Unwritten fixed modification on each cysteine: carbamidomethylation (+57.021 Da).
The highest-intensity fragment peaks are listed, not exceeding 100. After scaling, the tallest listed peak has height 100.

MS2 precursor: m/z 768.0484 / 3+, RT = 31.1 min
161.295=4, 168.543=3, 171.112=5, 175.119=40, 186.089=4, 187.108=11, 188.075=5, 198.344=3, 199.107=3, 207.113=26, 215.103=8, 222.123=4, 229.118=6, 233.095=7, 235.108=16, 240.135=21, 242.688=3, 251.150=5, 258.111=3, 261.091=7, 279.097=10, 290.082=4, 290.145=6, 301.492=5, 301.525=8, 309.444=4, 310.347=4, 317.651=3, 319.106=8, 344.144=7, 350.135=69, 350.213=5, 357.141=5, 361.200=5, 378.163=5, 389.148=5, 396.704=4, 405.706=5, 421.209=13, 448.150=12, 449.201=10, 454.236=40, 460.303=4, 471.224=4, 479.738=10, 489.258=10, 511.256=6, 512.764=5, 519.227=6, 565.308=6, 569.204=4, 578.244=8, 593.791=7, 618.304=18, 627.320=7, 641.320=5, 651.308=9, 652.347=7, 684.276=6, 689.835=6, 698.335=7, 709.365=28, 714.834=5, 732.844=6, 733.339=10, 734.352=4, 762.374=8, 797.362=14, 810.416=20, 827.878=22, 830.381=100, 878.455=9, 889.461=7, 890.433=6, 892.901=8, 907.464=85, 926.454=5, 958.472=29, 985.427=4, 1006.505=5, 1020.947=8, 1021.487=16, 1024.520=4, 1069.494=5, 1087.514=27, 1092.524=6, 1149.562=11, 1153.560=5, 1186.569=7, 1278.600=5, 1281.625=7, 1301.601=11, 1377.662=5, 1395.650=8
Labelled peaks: y1+ +R 175.119; y2+ +D 290.145; y4+ +FK 565.308; y5+ +S 652.347; y6+ +G 709.365; y7+ +T 810.416; y7++ 405.706; y8+ +P 907.464; y8++ 454.236; y9+ +N 1021.487; y9++ 511.256; y10+ +A 1092.524; y11+ +G 1149.562; y12+ +E 1278.600; y13+ +V 1377.662; y16++ +HLK 878.455; b3+ +TGC 319.106; b4+ +E 448.150; b6+ +VH 684.276; b7+ +L 797.362; b9+ +KV 1024.520; b9++ 512.764; b10+ +E 1153.560; b12+ +GA 1281.625; b12++ 641.320; b13+ +N 1395.650; b13++ 698.335; y7-H2O++ 396.704; y8-H2O+ 889.461; y8-NH3+ 890.433; b9-H2O+ 1006.505; b13-NH3++ 689.835; precursor-NH3+++ 762.374; internal-CEV 389.148
Possible identities:
  TGCEVHLKVEGANPTGSFKDR: very high
Modifications: only the fixed ones
Monoisotopic mass: 2301.1172 Da
Share of listed intensity explained: 39%
Cleavages seen: 17 of 20
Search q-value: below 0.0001
Precursor neutral mass: 2301.123 Da

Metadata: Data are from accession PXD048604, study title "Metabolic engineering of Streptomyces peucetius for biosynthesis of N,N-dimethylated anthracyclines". Sample origin: Streptomyces peucetius subsp. caesius. Protease used: trypsin. Instrument used: Q Exactive HF. Fragmentation used: HCD.